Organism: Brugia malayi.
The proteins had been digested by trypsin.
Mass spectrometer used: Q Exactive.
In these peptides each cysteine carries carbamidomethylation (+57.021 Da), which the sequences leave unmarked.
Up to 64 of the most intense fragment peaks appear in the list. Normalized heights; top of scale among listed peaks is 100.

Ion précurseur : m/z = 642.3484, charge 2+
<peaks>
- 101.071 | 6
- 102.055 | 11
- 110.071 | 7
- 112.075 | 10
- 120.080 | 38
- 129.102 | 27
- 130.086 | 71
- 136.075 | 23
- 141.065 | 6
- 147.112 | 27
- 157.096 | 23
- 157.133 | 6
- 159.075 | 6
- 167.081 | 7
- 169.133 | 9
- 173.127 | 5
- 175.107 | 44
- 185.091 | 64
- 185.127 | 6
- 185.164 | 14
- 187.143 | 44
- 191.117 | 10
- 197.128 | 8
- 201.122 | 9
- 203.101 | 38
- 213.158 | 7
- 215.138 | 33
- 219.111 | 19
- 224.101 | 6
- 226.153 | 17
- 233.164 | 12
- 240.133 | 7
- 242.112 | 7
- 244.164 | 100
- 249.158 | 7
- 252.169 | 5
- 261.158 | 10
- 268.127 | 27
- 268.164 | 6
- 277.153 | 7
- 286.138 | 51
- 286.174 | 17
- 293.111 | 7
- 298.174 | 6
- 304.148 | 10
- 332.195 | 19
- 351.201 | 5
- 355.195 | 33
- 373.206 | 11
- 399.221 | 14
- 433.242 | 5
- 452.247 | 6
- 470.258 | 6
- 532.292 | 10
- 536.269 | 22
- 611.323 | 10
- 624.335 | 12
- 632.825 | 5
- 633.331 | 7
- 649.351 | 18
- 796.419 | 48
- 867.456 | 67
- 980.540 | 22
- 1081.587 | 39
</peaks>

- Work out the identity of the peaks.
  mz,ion
147.112,y1 +K
244.164,y2 +P
373.206,y3 +E
536.269,y4 +Y
649.351,y5 +I
796.419,y6 +F
867.456,y7 +A
980.540,y8 +L
1081.587,y9 +T
203.101,b2 +TT
304.148,b3 +T
129.102,y1-18
130.086,y1-17
226.153,y2-18
355.195,y3-18
532.292,y9-18^2
185.091,b2-18
286.138,b3-18
399.221,b4-18
470.258,b5-18
175.107,a2
157.133,internal LA-28
185.127,internal LA
187.143,internal TL-28
191.117,internal AF-28
197.128,internal TL-18
215.138,internal TL
219.111,internal AF
233.164,internal FI-28
249.158,internal IY-28
261.158,internal FI
268.164,internal TLA-18
277.153,internal IY
286.174,internal TLA
293.111,internal YE
332.195,internal LAF
433.242,internal TLAF
102.055,immonium E
120.080,immonium F
136.075,immonium Y

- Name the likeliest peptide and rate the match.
  TTTLAFIYEPK
How sure: 0.99